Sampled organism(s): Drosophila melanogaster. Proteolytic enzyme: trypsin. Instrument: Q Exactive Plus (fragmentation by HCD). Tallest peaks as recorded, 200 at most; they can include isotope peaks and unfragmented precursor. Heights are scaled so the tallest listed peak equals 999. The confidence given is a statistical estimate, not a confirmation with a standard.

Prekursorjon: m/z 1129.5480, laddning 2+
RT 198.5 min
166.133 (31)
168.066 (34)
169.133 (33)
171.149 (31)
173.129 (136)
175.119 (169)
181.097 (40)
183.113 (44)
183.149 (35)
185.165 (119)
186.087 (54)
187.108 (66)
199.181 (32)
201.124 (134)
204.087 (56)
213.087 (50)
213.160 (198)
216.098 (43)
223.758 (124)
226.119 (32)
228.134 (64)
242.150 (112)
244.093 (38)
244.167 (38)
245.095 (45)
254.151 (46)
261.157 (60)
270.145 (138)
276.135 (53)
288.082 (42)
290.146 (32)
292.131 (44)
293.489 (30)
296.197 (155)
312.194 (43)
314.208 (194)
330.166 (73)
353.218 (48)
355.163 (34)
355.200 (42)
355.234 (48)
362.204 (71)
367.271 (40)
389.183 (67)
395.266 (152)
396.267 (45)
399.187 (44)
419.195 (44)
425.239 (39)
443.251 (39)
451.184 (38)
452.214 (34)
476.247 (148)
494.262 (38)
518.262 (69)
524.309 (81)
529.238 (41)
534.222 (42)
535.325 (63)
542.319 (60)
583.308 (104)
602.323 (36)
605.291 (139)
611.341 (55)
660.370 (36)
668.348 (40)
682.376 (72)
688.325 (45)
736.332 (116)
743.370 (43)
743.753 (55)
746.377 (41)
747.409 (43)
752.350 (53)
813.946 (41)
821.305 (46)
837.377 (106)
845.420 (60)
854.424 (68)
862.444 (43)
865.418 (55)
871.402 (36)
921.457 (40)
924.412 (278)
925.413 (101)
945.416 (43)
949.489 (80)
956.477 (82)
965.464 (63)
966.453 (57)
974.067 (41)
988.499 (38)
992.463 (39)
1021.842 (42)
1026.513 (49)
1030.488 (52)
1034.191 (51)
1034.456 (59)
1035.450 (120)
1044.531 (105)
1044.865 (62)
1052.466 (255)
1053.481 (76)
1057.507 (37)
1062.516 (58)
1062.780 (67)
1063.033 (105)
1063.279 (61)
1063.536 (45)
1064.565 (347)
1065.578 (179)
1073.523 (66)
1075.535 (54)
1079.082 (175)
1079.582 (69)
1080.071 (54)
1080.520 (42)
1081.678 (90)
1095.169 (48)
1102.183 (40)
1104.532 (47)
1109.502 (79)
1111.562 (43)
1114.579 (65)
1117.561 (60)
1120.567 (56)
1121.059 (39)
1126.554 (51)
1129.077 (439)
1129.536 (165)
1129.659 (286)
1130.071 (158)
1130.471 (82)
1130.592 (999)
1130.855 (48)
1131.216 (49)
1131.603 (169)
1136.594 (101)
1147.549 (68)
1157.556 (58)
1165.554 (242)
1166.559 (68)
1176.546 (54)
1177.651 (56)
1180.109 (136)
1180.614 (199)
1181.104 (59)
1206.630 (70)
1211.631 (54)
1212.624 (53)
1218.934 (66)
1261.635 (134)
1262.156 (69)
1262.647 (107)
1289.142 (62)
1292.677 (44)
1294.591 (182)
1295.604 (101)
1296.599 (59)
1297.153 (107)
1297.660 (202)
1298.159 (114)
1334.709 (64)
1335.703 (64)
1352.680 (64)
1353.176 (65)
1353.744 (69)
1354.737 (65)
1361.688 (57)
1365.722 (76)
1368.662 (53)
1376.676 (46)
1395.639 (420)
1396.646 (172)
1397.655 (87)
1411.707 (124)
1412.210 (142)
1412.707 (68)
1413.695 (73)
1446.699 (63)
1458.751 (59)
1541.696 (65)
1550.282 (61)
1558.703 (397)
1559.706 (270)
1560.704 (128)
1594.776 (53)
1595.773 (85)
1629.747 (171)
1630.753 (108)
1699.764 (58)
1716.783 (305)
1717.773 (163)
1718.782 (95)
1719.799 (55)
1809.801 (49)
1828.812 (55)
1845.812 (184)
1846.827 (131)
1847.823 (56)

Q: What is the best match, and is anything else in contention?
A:
1. LVTVESAYTEIQSTMENTNK: 0.99

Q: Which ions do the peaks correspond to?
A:
y2	261.157
y3	362.204
y4	476.247
y5	605.291
y6	736.332
y7	837.377
y8	924.412
y9	1052.466
y10	1165.554
y11	1294.591
y12	1395.639
y13	1558.703
y14	1629.747
y15	1716.783
y16	1845.812
b2	213.160
b3	314.208
b5	542.319
b11	1206.630
y9-H2O	1034.456
y9-NH3	1035.450
y10-H2O	1147.549
y13-NH3	1541.696
y15-NH3	1699.764
y16-NH3	1828.812
b3-H2O	296.197
b4-H2O	395.266
b5-H2O	524.309
b6-H2O	611.341
b7-H2O	682.376
b10-H2O	1075.535
a2	185.165
internal VT-CO	173.129
internal VT-H2O	183.113
internal VT	201.124
internal QS	216.098
internal IQ	242.150
internal EN	244.093
internal TVE	330.166
internal ESAY	451.184
b4-H2O iso1	396.267
y8 iso1	925.413
y10 iso1	1166.559
y11 iso1	1295.604
y11 iso2	1296.599
y12 iso1	1396.646
y12 iso2	1397.655
y13 iso1	1559.706
y13 iso2	1560.704
y14 iso1	1630.753
y15 iso1	1717.773
y15 iso2	1718.782
y15 iso3	1719.799
y16 iso1	1846.827
y16 iso2	1847.823

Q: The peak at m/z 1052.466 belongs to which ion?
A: m/z 1052.466 is assigned as y9, that is, the last 9 residues (QSTMENTNK), charge 1+.

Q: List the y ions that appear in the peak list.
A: y2, y3, y4, y5, y6, y7, y8, y9, y10, y11, y12, y13, y14, y15 and y16.

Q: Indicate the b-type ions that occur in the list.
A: b2, b3, b5 and b11.

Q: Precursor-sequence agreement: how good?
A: The calculated value is m/z 1129.5465, and the resulting error is +1.4 ppm.